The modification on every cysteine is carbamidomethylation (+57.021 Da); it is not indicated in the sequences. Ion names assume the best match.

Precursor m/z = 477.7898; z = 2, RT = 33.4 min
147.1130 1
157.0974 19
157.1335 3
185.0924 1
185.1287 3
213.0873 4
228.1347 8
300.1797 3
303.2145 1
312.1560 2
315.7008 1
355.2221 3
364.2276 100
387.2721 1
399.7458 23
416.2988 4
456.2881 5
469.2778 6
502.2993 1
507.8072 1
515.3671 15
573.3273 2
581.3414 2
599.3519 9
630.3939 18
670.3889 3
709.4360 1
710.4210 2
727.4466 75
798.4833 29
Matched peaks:
| m/z | ion |
|---|---|
| 147.1130 | y1 +K |
| 303.2145 | y2 +R |
| 416.2988 | y3 +L |
| 515.3671 | y4 +V |
| 630.3939 | y5 +D |
| 315.7008 | y5++ |
| 727.4466 | y6 +P |
| 364.2276 | y6++ |
| 798.4833 | y7 +A |
| 399.7458 | y7++ |
| 157.0974 | b1 +(+43.01)-I |
| 228.1347 | b2 +A |
| 709.4360 | y6-H2O |
| 710.4210 | y6-NH3 |
| 355.2221 | y6-H2O++ |
| 469.2778 | prec-NH3++ |
| 185.0924 | internal-PD-CO |
| 213.0873 | internal-PD |
| 312.1560 | internal-PDV |
| 581.3414 | internal-PDVLR |
Suggested sequence: (+43.01)-IAPDVLRK [moderate]
Precursor neutral mass: 953.565 Da

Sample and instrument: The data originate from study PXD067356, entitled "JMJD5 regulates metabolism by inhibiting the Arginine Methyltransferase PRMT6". Species listed for the study: Homo sapiens and Mus musculus. The study asks how the dioxygenase JMJD5 acts on its targets and identifies arginine hydroxylation of ISY1, which then inhibits PRMT6. These runs analyse ISY1 in the presence of wild-type or catalytically dead JMJD5, in triplicate, presumably to detect the JMJD5-dependent hydroxylation. Conditions of this sample: genotype: JMJD5 catalytically dead mutant. Proteolysis: trypsin. Measured on Orbitrap Fusion Lumos (HCD).